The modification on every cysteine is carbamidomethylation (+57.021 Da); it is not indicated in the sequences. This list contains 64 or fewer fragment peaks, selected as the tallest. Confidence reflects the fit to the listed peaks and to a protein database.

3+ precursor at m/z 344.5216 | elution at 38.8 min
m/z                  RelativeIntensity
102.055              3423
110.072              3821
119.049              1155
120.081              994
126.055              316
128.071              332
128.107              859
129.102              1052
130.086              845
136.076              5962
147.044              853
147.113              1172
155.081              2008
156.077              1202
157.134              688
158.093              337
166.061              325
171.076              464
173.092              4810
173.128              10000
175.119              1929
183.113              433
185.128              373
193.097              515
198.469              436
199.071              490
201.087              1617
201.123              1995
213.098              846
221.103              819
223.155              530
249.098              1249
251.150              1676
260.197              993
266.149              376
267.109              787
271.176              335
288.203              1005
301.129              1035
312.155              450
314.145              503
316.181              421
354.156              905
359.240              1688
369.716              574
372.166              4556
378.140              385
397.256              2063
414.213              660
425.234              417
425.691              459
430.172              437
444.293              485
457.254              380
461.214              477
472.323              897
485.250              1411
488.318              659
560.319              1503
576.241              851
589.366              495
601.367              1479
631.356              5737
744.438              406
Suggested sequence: AQ(+0.98)SIAYHLK
Conf.: secure, 99%
Modified residues: deamidation on Q2 | Formula: C47H74N12O14 | Monoisotopic mass: 1030.5447 Da | Intensity explained: 43% | Cleavages seen: 7 of 8 | Protein match: SPARC-like protein 1 (SPARCL1, Q14515) | Position in protein: 374-382 | Taxon: Homo sapiens | Measured neutral mass: 1030.543 Da | Order not shown by the fragments: A1-Q2
Marked peaks: 110.072 [Imm-H]; 129.102 [y1-H2O]; 130.086 [y1-NH3]; 136.076 [Imm-Y]; 147.113 [y1]; 173.092 [a2]; 201.087 [b2]; 260.197 [y2]; 316.181 [y5 2+]; 372.166 [int AYH]; 397.256 [y3]; 414.213 [int YHL]; 485.250 [int IAYH]; 560.319 [y4]; 631.356 [y5]; 744.438 [y6]

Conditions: The sample originates from Homo sapiens. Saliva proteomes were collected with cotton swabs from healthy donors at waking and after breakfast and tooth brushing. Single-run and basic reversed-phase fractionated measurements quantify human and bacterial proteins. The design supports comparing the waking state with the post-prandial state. Sample conditions: material: saliva; clinical group: healthy; fraction: 5. Digestion enzyme: trypsin. Note that fragmentation was by HCD.